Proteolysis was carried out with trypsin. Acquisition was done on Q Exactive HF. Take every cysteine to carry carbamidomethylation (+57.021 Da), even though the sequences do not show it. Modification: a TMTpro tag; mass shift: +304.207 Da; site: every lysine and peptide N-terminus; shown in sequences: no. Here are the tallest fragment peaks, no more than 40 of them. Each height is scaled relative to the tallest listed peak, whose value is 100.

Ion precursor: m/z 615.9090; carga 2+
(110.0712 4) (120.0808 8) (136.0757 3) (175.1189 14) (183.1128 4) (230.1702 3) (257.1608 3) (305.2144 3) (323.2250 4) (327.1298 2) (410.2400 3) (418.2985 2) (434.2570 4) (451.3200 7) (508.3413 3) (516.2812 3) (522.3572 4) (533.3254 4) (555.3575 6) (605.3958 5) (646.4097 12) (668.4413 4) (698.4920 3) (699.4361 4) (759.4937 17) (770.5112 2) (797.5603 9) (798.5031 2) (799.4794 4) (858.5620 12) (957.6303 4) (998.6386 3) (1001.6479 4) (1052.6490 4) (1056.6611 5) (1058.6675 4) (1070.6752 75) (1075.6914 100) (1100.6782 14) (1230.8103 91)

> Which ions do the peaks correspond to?
1230.8103: precursor, 759.4937: b4, 175.1189: y1, 646.4097: b3, 858.5620: b5, 797.5603: y7, 957.6303: b6, 434.2570: b1, 533.3254: b2, 305.2144: tag ion, 698.4920: y6, 257.1608: y2-17

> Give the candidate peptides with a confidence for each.
EVLIVVVR 0.99

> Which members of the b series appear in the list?
b1, b2, b3, b4, b5 and b6.

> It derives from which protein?
Protein kinase C beta type (Prkcb, P68403), residues 171 to 178 (not unique: other genes encoding it, 1).

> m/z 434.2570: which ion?
Assignment for m/z 434.2570: b1, i.e. the first residue (E), charge 1+.